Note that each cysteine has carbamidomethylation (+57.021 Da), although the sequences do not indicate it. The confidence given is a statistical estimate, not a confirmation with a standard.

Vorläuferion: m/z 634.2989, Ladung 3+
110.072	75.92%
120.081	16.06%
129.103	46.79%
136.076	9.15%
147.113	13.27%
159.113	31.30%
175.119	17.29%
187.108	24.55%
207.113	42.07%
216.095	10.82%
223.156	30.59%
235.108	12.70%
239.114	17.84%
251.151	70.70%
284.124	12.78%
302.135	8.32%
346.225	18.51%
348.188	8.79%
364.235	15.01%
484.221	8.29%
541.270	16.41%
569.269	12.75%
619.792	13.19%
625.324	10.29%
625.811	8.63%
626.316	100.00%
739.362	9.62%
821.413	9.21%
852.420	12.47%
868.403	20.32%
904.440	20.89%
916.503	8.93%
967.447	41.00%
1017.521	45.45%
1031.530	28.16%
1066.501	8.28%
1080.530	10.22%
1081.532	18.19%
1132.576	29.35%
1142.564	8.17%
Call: SFNSNLTAVSSSHYGSSR - very likely
Formula: C79H121N25O30 | Calculated mass: 1899.8711 Da | Matched intensity: 23% | Bond coverage: 6 of 17 | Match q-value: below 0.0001 | Protein's organism: Mus musculus
Peak assignments: 110.072 is H immonium; 120.081 is F immonium; 136.076 is Y immonium; 175.119 is y1; 207.113 is a2; 235.108 is b2; 484.221 is y9^2+; 569.269 is y5; 619.792 is y12^2+; 1066.501 is y10

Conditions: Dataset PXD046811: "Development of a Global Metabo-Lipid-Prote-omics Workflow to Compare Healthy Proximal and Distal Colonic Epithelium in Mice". Origin (species): Mus musculus. Experimental condition: genotype: wild type; health: healthy. Protein cleavage by trypsin. The spectra come from Q Exactive HF-X, and fragmentation was by HCD.